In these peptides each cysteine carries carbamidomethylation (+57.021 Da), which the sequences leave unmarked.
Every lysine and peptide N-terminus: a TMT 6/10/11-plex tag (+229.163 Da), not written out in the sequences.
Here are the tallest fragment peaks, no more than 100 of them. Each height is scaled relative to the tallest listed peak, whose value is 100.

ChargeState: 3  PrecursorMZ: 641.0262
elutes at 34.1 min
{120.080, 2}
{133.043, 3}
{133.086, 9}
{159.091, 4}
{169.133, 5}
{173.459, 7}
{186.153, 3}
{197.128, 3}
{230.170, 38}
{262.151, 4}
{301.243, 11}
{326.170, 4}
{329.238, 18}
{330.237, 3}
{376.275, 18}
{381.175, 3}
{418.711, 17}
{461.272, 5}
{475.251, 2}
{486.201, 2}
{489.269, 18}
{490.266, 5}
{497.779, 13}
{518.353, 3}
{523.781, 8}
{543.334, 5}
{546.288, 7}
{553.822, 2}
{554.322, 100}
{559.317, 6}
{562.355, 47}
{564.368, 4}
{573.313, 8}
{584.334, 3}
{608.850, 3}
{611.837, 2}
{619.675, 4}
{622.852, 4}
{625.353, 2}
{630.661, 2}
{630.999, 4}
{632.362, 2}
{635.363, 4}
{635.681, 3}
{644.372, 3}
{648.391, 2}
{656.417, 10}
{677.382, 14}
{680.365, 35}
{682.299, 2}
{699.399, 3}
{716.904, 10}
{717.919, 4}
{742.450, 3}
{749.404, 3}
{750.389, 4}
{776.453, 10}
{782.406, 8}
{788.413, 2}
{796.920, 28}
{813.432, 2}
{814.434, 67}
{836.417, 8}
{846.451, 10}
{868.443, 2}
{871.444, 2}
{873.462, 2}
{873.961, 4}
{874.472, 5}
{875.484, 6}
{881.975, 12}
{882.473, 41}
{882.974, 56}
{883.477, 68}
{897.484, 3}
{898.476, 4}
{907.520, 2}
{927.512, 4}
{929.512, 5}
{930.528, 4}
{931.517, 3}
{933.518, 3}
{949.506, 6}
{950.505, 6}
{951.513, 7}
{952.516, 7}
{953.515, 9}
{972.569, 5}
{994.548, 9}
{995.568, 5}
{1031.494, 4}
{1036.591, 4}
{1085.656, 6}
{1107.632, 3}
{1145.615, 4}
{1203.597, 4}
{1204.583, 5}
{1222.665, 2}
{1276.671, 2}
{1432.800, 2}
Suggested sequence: unidentified
Measured neutral mass: 1920.057 Da

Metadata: Organism(s): Arabidopsis thaliana. Sample details: material: seedling. The protein sample was treated with trypsin for digestion. Spectra were acquired by HCD fragmentation; the instrument was Q Exactive.